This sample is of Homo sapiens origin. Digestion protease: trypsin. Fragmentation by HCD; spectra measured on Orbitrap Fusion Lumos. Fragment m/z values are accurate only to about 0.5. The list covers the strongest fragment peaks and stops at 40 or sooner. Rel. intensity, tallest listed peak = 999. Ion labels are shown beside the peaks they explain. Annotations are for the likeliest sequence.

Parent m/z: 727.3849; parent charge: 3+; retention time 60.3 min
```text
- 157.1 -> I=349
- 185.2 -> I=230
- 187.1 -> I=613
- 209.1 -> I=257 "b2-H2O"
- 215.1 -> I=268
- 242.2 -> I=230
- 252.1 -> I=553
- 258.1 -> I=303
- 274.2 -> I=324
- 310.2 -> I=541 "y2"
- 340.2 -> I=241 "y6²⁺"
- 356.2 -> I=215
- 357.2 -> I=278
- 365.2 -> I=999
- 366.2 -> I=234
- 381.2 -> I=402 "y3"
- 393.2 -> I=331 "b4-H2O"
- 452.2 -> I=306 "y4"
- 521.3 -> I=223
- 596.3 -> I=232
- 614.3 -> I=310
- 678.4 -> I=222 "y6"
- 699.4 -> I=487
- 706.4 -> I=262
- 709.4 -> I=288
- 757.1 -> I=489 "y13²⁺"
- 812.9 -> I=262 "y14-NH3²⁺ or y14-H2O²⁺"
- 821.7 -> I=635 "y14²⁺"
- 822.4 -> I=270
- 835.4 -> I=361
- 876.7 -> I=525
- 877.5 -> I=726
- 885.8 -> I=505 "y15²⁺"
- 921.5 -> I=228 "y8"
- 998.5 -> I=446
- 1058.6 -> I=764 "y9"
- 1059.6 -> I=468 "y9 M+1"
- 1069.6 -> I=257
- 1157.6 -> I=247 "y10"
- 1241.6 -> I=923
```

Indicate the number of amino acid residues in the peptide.
19 residues in total.

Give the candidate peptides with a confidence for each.
EPALQEVQQVHQDILAAYK [very strong]

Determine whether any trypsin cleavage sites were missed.
It has none.